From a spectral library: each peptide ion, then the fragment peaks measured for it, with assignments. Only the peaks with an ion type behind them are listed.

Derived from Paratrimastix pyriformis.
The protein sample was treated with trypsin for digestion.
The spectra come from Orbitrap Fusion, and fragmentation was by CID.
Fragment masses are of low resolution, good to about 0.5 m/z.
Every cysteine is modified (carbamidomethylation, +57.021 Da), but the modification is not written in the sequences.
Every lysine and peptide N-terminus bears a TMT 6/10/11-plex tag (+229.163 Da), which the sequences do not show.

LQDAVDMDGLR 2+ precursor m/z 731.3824
722.07:100 "parent-H2O^2"
871.41:95 "b6"
591.14:76 "y5"
1117.56:67 "b8"
586.32:52 "b3"
345.30:50 "y3"
876.41:42 "y8"
592.23:23 "y5+i"
471.39:14 "b2"
1002.56:13 "b7"
Chance of being right: 0.99

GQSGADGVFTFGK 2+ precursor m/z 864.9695
984.75:100 "y7"
745.24:99 "b6"
856.02:30 "parent-H2O^2"
828.44:22 "y5"
681.40:17 "y4"
901.49:16 "b8"
580.30:12 "y3"
433.29:10 "y2"
1099.58:10 "y8"
1314.83:9 "y11"
1048.57:9 "b9"
1296.89:8 "b11 or y11-H2O"
802.33:7 "b7"
746.40:7 "b6+i"
1149.61:7 "b10"
630.26:7 "b5"
1227.75:6 "y10"
559.24:6 "b4"
873.53:5 "a8"
502.32:5 "b3"
376.20:4 "y1"
602.27:4 "a5"
1278.69:4 "b11-H2O"
1170.63:4 "y9"
1353.76:4 "b12"
1131.68:3 "b10-H2O"
387.28:3 "a2"
Chance of being right: 0.99

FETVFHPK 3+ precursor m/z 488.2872
473.46:100 "y2"
853.40:33 "b5"
706.35:14 "b4"
854.57:13 "b5+i"
305.88:6 "y3^2"
376.30:6 "y1"
237.28:5 "y2^2"
495.70:4 "b6^2"
707.50:3 "b4+i"
607.33:3 "b3"
610.32:3 "y3"
479.37:3 "y6^2"
379.30:2 "y4^2"
506.29:2 "b2"
990.49:1 "b6"
Chance of being right: 0.99

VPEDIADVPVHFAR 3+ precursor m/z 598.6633
726.32:100 "y6"
969.67:55 "b7"
670.31:45 "b4"
413.32:43 "y7^2"
363.68:35 "y6^2"
392.18:19 "b5^2"
530.20:16 "y4"
1068.56:13 "b8"
562.80:13 "y10^2"
427.72:12 "b6^2"
783.45:11 "b5"
940.52:11 "y8"
506.18:8 "y9^2"
629.33:8 "y5"
671.27:8 "b4+i"
329.32:7 "b1"
854.41:7 "b6"
825.42:7 "y7"
701.48:5 "b11^2"
733.41:5 "y13^2"
555.22:5 "b3"
265.76:5 "y4^2"
1069.59:5 "b8+i"
470.74:4 "y8^2"
485.17:4 "b7^2"
1011.55:4 "y9"
Chance of being right: 0.99

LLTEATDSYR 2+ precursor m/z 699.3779
973.63:100 "b7"
425.23:85 "y3"
1055.45:35 "y9"
690.24:34 "parent-H2O^2"
942.47:31 "y8"
686.37:28 "b4"
343.27:25 "b1"
712.23:21 "y6"
456.29:16 "b2"
757.38:14 "b5"
1060.59:14 "b8"
557.38:11 "b3"
315.27:9 "a1"
841.37:9 "y7"
858.46:8 "b6"
1205.67:7 "b9-H2O"
1042.51:6 "b8-H2O"
641.29:5 "y5"
1223.70:5 "b9"
955.44:5 "b7-H2O"
540.22:4 "y4"
668.33:4 "b4-H2O"
Chance of being right: 0.99